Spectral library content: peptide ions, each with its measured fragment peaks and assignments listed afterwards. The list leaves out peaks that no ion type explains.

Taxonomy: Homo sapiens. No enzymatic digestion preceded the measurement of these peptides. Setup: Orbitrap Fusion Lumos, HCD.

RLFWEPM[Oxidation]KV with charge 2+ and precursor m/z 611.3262
* 120.081, Intensität 67 "F immonium"
* 229.154, Intensität 32 "y2-NH3"
* 246.181, Intensität 182 "y2"
* 270.192, Intensität 24 "b2"
* 373.190, Intensität 144 "PM[Oxidation]K internal"
* 389.265, Intensität 20 "a3"
* 393.217, Intensität 37 "y3"
* 417.261, Intensität 46 "b3"
* 426.272, Intensität 89 "y4-CH4SO"
* 490.270, Intensität 205 "y4"
* 575.345, Intensität 51 "a4"
* 579.327, Intensität 606 "parent-CH4SO^2+"
* 602.319, Intensität 43 "parent-H2O^2+"
* 603.340, Intensität 145 "b4"
* 704.388, Intensität 107 "a5"
* 715.359, Intensität 37 "b5-NH3"
* 732.383, Intensität 999 "b5"
* 829.434, Intensität 48 "b6"
* 912.473, Intensität 246 "b7-CH4SO"
* 958.461, Intensität 23 "b7-H2O"
* 976.469, Intensität 284 "b7"
* 1040.563, Intensität 20 "b8-CH4SO"
Match confidence: high, 99%